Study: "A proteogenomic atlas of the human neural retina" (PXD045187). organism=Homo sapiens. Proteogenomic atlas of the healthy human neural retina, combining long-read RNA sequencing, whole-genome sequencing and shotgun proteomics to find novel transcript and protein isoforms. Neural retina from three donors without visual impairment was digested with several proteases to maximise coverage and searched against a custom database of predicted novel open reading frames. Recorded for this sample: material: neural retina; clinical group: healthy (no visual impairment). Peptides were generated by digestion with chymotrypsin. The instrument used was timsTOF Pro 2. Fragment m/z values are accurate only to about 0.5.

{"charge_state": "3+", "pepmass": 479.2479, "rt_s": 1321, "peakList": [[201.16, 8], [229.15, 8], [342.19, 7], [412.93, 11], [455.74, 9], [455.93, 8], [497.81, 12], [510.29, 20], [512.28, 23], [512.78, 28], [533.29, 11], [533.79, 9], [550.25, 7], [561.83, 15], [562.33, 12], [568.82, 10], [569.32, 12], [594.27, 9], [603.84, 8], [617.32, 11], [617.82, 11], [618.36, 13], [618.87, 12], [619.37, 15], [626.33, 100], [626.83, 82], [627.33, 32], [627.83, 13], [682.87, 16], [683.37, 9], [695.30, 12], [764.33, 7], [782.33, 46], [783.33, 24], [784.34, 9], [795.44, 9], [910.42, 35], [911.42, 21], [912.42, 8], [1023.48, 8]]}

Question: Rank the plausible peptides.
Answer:
1) AIDIIKSTHDHW: 99%

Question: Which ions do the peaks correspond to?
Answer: 229.15: y3(2+), 342.19: y2, 412.93: b8-18(2+), 455.74: y7(2+) or y11(3+), 512.28: y8(2+), 568.82: y9(2+), 594.27: y4, 617.32: y10-18(2+), 626.33: y10(2+), 682.87: y11(2+), 695.30: y5, 764.33: y6-18, 782.33: y6, 783.33: y6+i, 910.42: y7, 911.42: y7+i, 1023.48: y8

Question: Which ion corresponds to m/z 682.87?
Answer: m/z 682.87: y11(2+), the last 11 residues (IDIIKSTHDHW), charge 2+.

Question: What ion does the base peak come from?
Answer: The ion at m/z 626.33 is y10(2+), corresponding to the last 10 residues (DIIKSTHDHW), charge 2+.

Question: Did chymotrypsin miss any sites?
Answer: No.